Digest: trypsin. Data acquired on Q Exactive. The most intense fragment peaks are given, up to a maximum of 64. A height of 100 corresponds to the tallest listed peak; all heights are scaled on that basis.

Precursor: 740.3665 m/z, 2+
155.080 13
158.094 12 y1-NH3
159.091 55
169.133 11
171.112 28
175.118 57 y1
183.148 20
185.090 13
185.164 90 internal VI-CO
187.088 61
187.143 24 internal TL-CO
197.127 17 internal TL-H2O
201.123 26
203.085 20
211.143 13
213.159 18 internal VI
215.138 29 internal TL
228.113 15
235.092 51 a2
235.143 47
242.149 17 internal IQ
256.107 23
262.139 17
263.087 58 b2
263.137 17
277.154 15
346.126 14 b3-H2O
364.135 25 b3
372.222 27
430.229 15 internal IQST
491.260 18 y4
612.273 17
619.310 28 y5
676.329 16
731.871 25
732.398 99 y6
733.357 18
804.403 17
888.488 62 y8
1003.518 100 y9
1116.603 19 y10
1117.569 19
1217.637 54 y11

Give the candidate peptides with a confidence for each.
MMTLDGVIQSTQR (confidence 0.99)